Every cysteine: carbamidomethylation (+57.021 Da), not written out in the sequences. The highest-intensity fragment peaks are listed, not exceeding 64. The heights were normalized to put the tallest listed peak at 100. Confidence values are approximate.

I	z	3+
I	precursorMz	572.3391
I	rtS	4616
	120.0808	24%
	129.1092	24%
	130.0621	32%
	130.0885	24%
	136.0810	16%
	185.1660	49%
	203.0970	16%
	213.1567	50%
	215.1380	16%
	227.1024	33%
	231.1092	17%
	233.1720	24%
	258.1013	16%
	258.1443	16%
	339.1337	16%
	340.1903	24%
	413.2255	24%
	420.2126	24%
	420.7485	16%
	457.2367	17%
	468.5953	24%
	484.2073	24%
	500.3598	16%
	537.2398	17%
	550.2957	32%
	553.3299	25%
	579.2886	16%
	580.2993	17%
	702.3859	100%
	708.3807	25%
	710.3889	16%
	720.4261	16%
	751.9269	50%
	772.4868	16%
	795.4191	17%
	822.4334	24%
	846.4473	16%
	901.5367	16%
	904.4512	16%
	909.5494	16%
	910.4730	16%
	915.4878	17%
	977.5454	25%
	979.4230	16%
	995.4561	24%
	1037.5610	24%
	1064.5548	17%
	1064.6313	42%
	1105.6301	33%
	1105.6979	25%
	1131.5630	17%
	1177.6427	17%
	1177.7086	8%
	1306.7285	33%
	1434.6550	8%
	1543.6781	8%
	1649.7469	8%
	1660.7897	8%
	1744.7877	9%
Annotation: 772.4868 -> y7, 901.5367 -> y8 +E, 1306.7285 -> y11 +ELY, 702.3859 -> y12(2+) +P, 468.5953 -> y12(3+), 751.9269 -> y13(2+) +V, 213.1567 -> b2 +VI, 720.4261 -> b13(2+), 130.0885 -> y1-17, 258.1443 -> y2-18, 185.1660 -> a2
Candidate peptides:
  VIVPELYEKLLAAEK (toss-up)
  VLVPELYEKLLAAEK (toss-up)
Leucine and isoleucine cannot be told apart here.
Observed mass: 1713.995 Da

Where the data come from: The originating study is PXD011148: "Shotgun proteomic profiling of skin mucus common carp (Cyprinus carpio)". The sample derives from Cyprinus carpio. The sample: material: skin mucus; treatment: Ichthyophthirius multifiliis exposure by cohabitation; time: 9 days post-exposure; group: exposed 9 days. Proteolysis was carried out with trypsin. Instrument of acquisition: TripleTOF 5600.